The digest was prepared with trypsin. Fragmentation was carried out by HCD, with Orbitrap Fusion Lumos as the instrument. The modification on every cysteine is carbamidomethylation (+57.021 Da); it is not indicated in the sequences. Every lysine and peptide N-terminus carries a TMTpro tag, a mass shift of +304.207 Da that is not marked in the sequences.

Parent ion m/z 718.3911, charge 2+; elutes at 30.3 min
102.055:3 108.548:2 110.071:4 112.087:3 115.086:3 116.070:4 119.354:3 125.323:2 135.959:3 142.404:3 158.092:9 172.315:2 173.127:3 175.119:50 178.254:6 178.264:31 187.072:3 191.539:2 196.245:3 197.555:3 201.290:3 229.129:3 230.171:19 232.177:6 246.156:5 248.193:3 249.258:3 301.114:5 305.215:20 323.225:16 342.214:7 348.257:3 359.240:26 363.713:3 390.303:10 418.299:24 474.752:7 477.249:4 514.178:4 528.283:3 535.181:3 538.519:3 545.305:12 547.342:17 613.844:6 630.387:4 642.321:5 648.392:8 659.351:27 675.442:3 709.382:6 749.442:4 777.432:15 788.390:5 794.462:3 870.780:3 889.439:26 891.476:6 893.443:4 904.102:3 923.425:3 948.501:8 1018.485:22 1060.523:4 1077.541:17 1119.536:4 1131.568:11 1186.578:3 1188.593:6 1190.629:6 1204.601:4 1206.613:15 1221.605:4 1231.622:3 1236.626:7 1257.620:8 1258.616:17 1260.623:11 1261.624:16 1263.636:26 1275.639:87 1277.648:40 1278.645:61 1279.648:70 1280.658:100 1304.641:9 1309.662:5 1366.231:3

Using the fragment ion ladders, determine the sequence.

The precursor ion (m/z 718.3911, charge 2+) has a neutral mass of 1434.768 Da.

Take water plus a proton (19.018) as the start and read the y series from the C-terminus:
y1 175.119: +156.101 = R
y2 246.156: +71.037 = A
y3 359.240: +113.084 = L/I
y ion 545.305: +186.065 = a gap that could be W, or A + D, or E + G
y ion 659.351: +114.046 = N
y ion 788.390: +129.039 = E
y ion 889.439: +101.049 = T
y ion 1018.485: +129.046 = a gap consistent with E
Beyond the last y ion, up to the whole peptide (MH+): 417.29 = L/I with the terminal +304.21

b-ion series, N-terminus onward, starting at 1.007 (a proton):
b1 418.299: +417.292 = L/I with the terminal +304.21
b2 547.342: +129.043 = a gap consistent with E
b3 648.392: +101.050 = T
b4 777.432: +129.040 = E
b5 891.476: +114.044 = N
b6 948.501: +57.025 = G
b7 1077.541: +129.040 = E
b8 1190.629: +113.088 = L/I
From the last b ion up to MH+ less water: 227.14 = a gap that could be A + R, or L/I + N, or Q + V

So far the sequence reads L{129.043}TENGELAR, with masses in place of the unread parts. Any L could be I.

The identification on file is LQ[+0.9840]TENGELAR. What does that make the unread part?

Gap 129.043 -> Q[+0.9840] (129.043)
The whole peptide comes to 1434.764 Da, against 1434.768 measured.

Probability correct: 99%
Marked peaks: [(102.06, "imm. E"), (112.09, "imm. R-17"), (158.09, "y(1)-17"), (175.12, "y(1)"), (229.13, "y(2)-17"), (246.16, "y(2)"), (301.11, "internal ENG"), (305.22, "whole tag"), (342.21, "y(3)-17"), (359.24, "y(3)"), (390.30, "a(1)"), (418.30, "b(1)"), (528.28, "y(5)-17"), (545.31, "y(5)"), (547.34, "b(2)"), (642.32, "y(6)-17"), (648.39, "b(3)"), (659.35, "y(6)"), (709.38, "prec-18^2"), (749.44, "a(4)"), (777.43, "b(4)"), (788.39, "y(7)"), (889.44, "y(8)"), (891.48, "b(5)"), (948.50, "b(6)"), (1018.49, "y(9)"), (1060.52, "b(7)-17"), (1077.54, "b(7)"), (1190.63, "b(8)")]